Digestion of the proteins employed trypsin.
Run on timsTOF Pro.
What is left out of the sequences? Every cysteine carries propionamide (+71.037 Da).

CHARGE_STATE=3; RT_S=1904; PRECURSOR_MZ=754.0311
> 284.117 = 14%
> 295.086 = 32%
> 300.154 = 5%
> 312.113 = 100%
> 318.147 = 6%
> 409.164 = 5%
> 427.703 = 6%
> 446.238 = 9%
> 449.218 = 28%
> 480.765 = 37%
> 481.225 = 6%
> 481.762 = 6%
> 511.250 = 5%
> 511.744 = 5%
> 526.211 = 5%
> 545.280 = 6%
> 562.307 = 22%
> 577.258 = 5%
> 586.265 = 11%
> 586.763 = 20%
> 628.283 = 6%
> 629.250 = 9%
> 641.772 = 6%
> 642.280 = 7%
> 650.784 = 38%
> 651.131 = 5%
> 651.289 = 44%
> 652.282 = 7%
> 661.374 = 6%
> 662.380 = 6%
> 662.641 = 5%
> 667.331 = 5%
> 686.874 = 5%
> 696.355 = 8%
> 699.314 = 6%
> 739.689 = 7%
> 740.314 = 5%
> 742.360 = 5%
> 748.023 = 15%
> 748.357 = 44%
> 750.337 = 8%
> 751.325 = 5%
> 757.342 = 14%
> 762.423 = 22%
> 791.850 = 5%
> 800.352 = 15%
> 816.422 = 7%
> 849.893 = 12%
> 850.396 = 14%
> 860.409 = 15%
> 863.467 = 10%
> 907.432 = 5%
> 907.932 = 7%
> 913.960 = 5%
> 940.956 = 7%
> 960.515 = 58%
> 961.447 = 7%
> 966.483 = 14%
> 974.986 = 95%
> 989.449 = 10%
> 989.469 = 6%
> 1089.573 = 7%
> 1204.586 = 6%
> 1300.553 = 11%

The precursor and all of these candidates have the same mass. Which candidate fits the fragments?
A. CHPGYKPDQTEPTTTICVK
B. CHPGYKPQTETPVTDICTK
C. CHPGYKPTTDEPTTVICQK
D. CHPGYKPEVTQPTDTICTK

The answer is C. For the b and y ions, the match counts are 7 for A, 7 for B, 23 for C and 7 for D.

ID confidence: very strong, 99%
Annotation: a2 = 284.117; PTT internal = 300.154; b2 = 312.113; PGY internal = 318.147; b3 = 409.164; b7++ = 427.703; PGYK internal = 446.238; y3 = 449.218; y8++ = 480.765; y9++ = 545.280; y4 = 562.307; b10-H2O++ = 577.258; b10++ = 586.265; b5 = 629.250; b11-H2O++ = 641.772; b11-NH3++ = 642.280; b11++ = 650.784; b11++ iso1 = 651.289; y5 = 661.374; b12++ = 699.314; b6-NH3 = 740.314; prec-H2O+++ = 748.023; prec-NH3+++ = 748.357; b6 = 757.342; y6 = 762.423; b14-NH3++ = 791.850; b14++ = 800.352; y14++ = 816.422; b15++ = 849.893; b15++ iso1 = 850.396; y7 = 863.467; y8 = 960.515; y17-NH3++ = 966.483; y17++ = 974.986; y9 = 1089.573; y10 = 1204.586; b11 = 1300.553